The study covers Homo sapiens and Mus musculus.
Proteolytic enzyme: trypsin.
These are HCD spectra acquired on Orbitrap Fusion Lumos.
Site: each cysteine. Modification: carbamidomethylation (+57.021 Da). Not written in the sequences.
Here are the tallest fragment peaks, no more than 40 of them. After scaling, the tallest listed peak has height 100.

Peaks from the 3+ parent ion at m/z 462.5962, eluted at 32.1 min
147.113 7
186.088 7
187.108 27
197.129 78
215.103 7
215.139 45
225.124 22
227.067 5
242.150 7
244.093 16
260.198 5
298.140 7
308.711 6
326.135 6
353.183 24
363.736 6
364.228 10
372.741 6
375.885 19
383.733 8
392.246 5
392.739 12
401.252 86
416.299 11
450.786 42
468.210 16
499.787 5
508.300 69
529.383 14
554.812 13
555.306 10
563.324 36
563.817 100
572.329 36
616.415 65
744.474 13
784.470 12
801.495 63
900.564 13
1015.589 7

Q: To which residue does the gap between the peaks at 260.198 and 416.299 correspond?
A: Here the gap is 156.101, a match for arginine (R) with its residue mass of 156.101.

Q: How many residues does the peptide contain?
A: It contains 12 residues.

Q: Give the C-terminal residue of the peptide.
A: Lysine, K.

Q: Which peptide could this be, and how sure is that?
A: ELQDVGQSLRIK
Probability: 99%

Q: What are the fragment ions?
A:
147.11	y1
186.09	int. GQ
187.11	int. DV-CO
215.10	int. DV
215.14	a2
225.12	b2-H2O
242.15	int. LQ
244.09	int. QD
260.20	y2
308.71	y5 2+
353.18	b3-H2O
363.74	y6-H2O 2+
364.23	y6-NH3 2+
372.74	y6 2+
392.25	y7-H2O 2+
392.74	y7-NH3 2+
401.25	y7 2+
416.30	y3
450.79	y8 2+
468.21	b4-H2O
499.79	y9-NH3 2+
508.30	y9 2+
529.38	y4
563.32	y10-H2O 2+
563.82	y10-NH3 2+
572.33	y10 2+
616.42	y5
744.47	y6
784.47	y7-NH3
801.50	y7
900.56	y8
1015.59	y9

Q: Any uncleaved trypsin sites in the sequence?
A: 1: after R10.

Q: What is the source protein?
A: Spindle assembly abnormal protein 6 homolog (SASS6, Q6UVJ0, Homo sapiens), residues 428 to 439.

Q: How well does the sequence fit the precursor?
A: Taking 462.5964 as the calculated m/z, the error equals -0.5 ppm.